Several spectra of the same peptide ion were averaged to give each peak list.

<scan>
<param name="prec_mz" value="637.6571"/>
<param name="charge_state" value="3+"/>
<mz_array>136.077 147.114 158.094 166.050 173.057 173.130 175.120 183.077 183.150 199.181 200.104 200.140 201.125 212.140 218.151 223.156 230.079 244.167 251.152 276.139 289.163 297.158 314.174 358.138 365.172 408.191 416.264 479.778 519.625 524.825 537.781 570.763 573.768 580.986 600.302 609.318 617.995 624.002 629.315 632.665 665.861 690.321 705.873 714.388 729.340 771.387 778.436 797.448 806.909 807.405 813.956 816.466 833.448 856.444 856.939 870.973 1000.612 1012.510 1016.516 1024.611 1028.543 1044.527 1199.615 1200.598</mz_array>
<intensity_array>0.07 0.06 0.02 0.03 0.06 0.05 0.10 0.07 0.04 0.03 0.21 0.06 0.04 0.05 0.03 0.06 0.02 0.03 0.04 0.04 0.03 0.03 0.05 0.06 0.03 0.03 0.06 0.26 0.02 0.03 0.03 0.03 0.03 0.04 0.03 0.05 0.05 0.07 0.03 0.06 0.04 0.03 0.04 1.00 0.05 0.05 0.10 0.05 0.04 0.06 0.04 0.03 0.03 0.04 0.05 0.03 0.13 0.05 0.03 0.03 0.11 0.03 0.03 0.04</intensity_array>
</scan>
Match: AQVAINDGNPDEAERLAK
Confidence in the match: confident
Close rivals: none
Calculated monoisotopic mass: 1909.9494 Da | Bonds covered: 9 of 17 | Protein: HTH-type transcriptional regulator MalT (malT, P06993) | Protein positions: 456-473
Fragment matches:
y(1)	147.11
b(2)-NH3	183.08
b(2)	200.10
y(2)-H2O	200.14
y(2)-NH3	201.13
y(2)	218.15
y(4)++	244.17
y(11)++	600.30
y(14)++	771.39
y(15)++	806.91
y(15)++ iso1	807.41
y(7)	816.47
y(16)++	856.44
y(16)++ iso1	856.94
y(9)	1028.54
y(11)	1199.62

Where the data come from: The analysed material came from Escherichia coli. Fragmentation technique: HCD.